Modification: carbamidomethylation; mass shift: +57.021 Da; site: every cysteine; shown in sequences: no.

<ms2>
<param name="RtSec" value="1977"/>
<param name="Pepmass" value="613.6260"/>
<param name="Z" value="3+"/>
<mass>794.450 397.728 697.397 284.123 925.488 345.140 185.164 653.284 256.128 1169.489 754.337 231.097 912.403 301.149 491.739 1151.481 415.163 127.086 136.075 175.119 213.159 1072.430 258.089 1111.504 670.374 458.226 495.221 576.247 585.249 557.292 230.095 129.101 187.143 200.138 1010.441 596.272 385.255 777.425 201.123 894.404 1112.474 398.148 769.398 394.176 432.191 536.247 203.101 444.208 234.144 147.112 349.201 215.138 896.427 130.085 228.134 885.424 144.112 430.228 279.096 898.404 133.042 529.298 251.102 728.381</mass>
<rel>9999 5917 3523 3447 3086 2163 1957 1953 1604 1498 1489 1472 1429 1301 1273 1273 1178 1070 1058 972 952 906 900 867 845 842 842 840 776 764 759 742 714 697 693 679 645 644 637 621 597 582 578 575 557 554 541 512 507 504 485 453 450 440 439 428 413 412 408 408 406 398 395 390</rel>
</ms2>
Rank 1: IVTENIPCGTTGTTCSK
Confidence in the match: firm, 99%
Formula: C74H127N21O29S2
Calculated monoisotopic mass: 1837.8550 Da
Intensity explained: 32%
Backbone bonds with an ion: 12 of 16
Source protein: Mucin-5B (MUC5B, Q9HC84)
Residues: 937-953
Taxon: Homo sapiens
Precursor neutral mass: 1837.856 Da
Stretches of unproven order: I1-V2, T3-N5, G9-T10
Peak identities:
  147.11 y(1)
  234.14 y(2)
  394.18 y(3)
  495.22 y(4)
  596.27 y(5)
  653.28 y(6)
  754.34 y(7)
  912.40 y(9)
  1072.43 y(10)
  1169.49 y(11)
  585.25 y(11)²⁺
  213.16 b(2)
  557.29 b(5)
  670.37 b(6)
  129.10 y(1)-H2O
  130.09 y(1)-NH3
  894.40 y(9)-H2O
  1151.48 y(11)-H2O
  576.25 y(11)-H2O²⁺
  185.16 a(2)
  529.30 a(5)
  345.14 internal-TEN
  444.21 internal-VTEN
  458.23 internal-TENI
  133.04 immonium C(cam)

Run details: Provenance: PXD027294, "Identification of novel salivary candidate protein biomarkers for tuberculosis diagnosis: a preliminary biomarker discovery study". The material is from Homo sapiens. Saliva from people presenting with symptoms suggestive of tuberculosis was profiled by label-free shotgun proteomics to find candidate diagnostic protein biomarkers. Eleven confirmed TB cases were age-matched with eleven patients with other respiratory diseases, and pooled TB and non-TB samples were also run. Salivary proteins methanol/chloroform precipitated, FASP trypsin digestion, C18 desalting; nanoLC C18 (60 min 6-40% acetonitrile gradient) on Q Exactive Orbitrap, top-10 data-dependent acquisition, positive mode. Experimental condition: material: saliva. The protein sample was treated with trypsin for digestion. Instrument used: Q Exactive. Fragmentation used: HCD.